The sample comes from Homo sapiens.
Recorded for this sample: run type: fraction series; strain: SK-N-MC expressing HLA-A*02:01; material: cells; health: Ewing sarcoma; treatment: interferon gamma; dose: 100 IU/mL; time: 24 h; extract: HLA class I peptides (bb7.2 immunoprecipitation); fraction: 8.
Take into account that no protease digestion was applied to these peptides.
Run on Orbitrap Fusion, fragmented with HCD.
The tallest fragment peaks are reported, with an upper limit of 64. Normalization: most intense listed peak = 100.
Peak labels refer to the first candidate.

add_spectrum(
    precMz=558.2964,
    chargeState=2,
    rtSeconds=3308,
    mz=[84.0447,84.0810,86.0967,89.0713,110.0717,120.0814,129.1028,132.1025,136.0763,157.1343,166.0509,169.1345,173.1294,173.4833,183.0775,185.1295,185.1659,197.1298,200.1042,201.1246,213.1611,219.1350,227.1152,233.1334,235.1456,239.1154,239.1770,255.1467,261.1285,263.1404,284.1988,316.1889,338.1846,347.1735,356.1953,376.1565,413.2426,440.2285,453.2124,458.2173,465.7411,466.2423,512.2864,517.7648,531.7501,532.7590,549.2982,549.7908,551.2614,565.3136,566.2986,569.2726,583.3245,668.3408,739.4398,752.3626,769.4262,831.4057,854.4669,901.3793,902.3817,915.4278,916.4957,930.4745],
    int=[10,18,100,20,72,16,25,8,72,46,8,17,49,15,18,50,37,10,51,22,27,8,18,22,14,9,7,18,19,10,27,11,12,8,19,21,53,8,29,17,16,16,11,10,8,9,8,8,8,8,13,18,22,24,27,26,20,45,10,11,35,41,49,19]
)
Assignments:
y2+ +TV 219.1350
y3+ +H 356.1953
y5+ +GV 512.2864
y6+ +A 583.3245
y8+ +SV 769.4262
y9+ +F 916.4957
b2+ +AQ 200.1042
b3+ +F 347.1735
y2-H2O+ 201.1246
y3-H2O+ 338.1846
y6-H2O+ 565.3136
b2-NH3+ 183.0775
b9-H2O++ 440.2285
prec-H2O++ 549.2982
prec-NH3++ 549.7908
imm. Q-NH3 84.0447
imm. H 110.0717
imm. F 120.0814
ID: AQFSVAGVHTV
Reliability: 99%
Modified residues: none
Chemical formula: C50H78N14O15
Share of listed intensity explained: 25%
Bonds covered: 6 of 10
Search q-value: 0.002
Precursor neutral mass: 1114.578 Da
Order not shown by the fragments: A1-Q2, S4-V5, G7-V8, T10-V11
Another precursor seems to contribute: M(+15.99)LDPTKPPSL (2+), giving y1+ 132.1025, b2+ 261.1285, y3+ 316.1889, b3+ 376.1565, y4+ 413.2426, y7+ 739.4398, y8+ 854.4669